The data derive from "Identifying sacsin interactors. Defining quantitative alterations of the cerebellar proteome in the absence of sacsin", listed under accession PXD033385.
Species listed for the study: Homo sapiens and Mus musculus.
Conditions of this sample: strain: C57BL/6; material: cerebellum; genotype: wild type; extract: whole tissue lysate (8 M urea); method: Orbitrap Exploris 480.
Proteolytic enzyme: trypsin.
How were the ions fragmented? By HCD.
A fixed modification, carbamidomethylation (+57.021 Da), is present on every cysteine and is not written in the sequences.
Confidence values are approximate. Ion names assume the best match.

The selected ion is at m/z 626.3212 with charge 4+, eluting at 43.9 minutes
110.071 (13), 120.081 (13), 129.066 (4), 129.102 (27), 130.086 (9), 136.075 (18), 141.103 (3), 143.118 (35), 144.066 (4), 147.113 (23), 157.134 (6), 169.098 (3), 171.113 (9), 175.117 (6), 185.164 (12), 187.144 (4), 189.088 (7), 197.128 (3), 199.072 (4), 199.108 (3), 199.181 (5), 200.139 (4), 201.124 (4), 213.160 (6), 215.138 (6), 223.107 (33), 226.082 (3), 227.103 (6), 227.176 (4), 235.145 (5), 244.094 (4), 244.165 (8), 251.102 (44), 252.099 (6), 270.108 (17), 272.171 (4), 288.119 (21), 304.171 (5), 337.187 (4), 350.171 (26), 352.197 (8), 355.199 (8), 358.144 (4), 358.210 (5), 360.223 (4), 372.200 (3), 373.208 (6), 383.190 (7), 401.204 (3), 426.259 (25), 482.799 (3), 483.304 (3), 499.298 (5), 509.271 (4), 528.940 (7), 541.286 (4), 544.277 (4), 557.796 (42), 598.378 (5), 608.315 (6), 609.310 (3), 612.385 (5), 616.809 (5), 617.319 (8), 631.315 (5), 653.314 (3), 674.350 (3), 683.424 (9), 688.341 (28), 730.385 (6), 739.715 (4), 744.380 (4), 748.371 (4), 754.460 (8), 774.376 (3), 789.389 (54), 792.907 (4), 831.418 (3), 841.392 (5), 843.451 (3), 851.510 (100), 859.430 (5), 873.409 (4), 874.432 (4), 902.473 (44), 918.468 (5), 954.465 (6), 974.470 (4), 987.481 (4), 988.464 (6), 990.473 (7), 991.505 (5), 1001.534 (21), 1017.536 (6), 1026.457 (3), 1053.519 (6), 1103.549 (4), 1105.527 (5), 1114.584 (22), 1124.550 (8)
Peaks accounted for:
y1 147.113
y9 1017.536
y9++ 509.271
y10 1114.584
y10++ 557.796
y10+++ 372.200
y13++ 744.380
y14++ 792.907
y14+++ 528.940
y20+++ 739.715
b2 171.113
b4 383.190
b9 918.468
y1-H2O 129.102
y1-NH3 130.086
y8-H2O 902.473
a2 143.118
a4 355.199
internal PEM 358.144
immonium H 110.071
Top hit: GIDPPHSLTPEMIPPSDRSSLQK
P(correct): 0.90
Monoisotopic mass: 2501.2584 Da
Precursor error: -1.1 ppm
Share of listed intensity explained: 28%
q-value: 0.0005
From protein: Epidermal growth factor receptor substrate 15 (Eps15, P42567)
Position in protein: 296-318
Taxon: Mus musculus
Precursor neutral mass: 2501.256 Da
Order taken from the database: G1-I2, P5-T9, E11-I13, P15-Q22